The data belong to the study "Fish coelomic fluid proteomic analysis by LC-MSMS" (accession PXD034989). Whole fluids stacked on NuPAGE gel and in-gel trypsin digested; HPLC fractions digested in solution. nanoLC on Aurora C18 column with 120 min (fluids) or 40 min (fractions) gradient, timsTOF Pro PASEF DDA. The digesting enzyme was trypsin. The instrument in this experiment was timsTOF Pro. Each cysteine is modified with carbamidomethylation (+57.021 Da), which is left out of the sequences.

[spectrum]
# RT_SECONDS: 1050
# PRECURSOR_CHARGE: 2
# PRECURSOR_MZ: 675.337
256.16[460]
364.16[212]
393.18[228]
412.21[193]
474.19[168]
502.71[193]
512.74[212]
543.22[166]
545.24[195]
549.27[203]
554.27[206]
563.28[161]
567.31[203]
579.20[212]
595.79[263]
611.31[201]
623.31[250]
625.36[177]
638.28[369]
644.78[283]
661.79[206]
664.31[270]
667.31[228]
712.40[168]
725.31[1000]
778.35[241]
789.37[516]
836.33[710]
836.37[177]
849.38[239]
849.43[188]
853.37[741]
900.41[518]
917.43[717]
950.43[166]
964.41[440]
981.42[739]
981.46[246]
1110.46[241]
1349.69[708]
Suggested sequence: AALLQQSESQM[Oxidation]K, 0.90
Formula: C55H96N16O21S; Intensity explained: 43%; Bonds covered: 5 of 11; Observed mass: 1348.659 Da
Peak labels:
- 256.16: b3
- 625.36: b6
- 638.28: y5
- 712.40: b7
- 725.31: y6
- 789.37: y7-CH4SO
- 836.33: y7-NH3
- 853.37: y7
- 917.43: y8-CH4SO
- 981.42: y8